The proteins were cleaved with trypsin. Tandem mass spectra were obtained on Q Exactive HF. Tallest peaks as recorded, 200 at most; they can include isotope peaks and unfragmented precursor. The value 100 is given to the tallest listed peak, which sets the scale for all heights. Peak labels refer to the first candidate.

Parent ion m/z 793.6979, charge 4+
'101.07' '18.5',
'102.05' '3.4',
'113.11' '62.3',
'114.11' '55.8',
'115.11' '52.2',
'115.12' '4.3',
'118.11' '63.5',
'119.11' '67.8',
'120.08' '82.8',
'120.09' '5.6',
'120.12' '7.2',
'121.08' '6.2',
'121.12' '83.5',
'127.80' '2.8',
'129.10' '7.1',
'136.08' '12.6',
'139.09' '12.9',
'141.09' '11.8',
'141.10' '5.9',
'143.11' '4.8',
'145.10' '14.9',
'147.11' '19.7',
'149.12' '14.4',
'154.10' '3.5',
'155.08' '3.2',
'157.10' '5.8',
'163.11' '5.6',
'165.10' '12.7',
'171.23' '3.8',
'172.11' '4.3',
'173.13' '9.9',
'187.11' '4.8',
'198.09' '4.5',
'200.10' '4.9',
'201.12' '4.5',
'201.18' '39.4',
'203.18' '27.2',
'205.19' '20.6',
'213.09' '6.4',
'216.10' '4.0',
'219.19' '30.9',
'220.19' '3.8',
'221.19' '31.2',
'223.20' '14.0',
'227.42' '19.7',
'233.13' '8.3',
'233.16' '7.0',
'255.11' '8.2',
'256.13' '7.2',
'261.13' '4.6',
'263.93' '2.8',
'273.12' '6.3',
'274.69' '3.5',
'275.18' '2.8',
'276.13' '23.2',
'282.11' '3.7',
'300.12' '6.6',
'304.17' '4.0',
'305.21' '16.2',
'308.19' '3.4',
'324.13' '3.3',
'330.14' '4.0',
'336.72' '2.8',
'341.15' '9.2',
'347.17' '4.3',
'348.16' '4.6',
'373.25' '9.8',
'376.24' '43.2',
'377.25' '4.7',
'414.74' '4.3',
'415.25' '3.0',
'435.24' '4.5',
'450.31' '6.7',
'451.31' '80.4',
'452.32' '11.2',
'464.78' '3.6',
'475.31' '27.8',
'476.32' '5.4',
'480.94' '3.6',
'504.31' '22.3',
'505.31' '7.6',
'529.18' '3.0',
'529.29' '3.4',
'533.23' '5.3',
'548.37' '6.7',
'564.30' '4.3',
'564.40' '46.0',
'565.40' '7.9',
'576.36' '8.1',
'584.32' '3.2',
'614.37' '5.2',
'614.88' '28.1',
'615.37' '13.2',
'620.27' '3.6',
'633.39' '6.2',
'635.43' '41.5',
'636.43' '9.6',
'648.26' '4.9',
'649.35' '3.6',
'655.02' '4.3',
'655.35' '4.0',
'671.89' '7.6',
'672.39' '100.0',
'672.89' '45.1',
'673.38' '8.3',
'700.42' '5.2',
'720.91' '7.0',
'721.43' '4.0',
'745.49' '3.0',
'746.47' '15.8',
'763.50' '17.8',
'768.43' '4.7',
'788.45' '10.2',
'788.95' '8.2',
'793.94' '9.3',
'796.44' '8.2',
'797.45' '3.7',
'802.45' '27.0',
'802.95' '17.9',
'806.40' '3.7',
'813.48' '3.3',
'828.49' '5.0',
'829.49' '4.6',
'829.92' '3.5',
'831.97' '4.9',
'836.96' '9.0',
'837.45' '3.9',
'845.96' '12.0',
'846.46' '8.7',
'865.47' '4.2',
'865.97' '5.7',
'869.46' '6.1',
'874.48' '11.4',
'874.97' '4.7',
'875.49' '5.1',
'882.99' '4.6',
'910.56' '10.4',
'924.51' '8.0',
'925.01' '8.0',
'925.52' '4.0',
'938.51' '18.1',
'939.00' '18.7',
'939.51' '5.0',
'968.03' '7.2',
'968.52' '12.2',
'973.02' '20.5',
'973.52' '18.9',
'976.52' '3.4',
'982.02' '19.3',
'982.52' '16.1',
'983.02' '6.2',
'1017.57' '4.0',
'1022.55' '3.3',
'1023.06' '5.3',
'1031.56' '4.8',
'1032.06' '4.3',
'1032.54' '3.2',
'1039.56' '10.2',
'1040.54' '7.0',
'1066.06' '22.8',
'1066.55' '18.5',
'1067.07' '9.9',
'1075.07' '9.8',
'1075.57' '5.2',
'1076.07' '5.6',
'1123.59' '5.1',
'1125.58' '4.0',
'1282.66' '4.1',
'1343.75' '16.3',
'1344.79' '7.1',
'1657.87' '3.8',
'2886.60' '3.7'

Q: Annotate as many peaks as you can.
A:
- 451.31: y(1)
- 564.40: y(2)
- 635.43: y(3)
- 763.50: y(4)
- 910.56: y(5)
- 376.24: b(1)
- 475.31: b(2)
- 576.36: b(3)
- 633.39: b(4)
- 796.44: b(5)
- 614.88: b(6)++
- 1343.75: b(7)
- 672.39: b(7)++
- 720.91: b(8)++
- 802.45: b(9)++
- 845.96: b(10)++
- 874.48: b(11)++
- 938.51: b(12)++
- 982.02: b(13)++
- 1031.56: b(14)++
- 1075.07: b(15)++
- 746.47: y(4)-NH3
- 836.96: b(10)-H2O++
- 865.47: b(11)-H2O++
- 865.97: b(11)-NH3++
- 973.02: b(13)-H2O++
- 1022.55: b(14)-H2O++
- 1023.06: b(14)-NH3++
- 1066.06: b(15)-H2O++
- 548.37: a(3)
- 172.11: internal-QA-CO
- 173.13: internal-VT-CO
- 198.09: internal-QS-H2O
- 200.10: internal-QA
- 201.12: internal-VT
- 213.09: internal-DP
- 216.10: internal-QS
- 255.11: internal-SGQ-H2O
- 273.12: internal-SGQ
- 276.13: internal-FQ
- 347.17: internal-FQA
- 533.23: internal-PYSGQ
- 101.07: Imm-Q
- 136.08: Imm-Y
- 305.21: cleaved tag
- 113.11: reporter
- 114.11: reporter
- 115.11: reporter
- 115.12: reporter
- 118.11: reporter
- 119.11: reporter
- 120.12: reporter
- 121.12: reporter
- 377.25: b(1) 13C
- 452.32: y(1) 13C
- 476.32: b(2) 13C
- 565.40: y(2) 13C
- 615.37: b(6)++ 13C
- 672.89: b(7)++ 13C
- 797.45: b(5) 13C
- 802.95: b(9)++ 13C
- 837.45: b(10)-H2O++ 13C
- 846.46: b(10)++ 13C
- 874.97: b(11)++ 13C
- 939.00: b(12)++ 13C
- 939.51: b(12)++ 13C2
- 973.52: b(13)-H2O++ 13C
- 982.52: b(13)++ 13C
- 983.02: b(13)++ 13C2
- 1032.06: b(14)++ 13C
- 1066.55: b(15)-H2O++ 13C
- 1075.57: b(15)++ 13C
- 1076.07: b(15)++ 13C2

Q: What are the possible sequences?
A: [+304.2054]-AVTGYK[+304.2054]DPYSGQSVSLFQALK[+304.2054]
Est. probability: 0.99

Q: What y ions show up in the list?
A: y1, y2, y3, y4 and y5.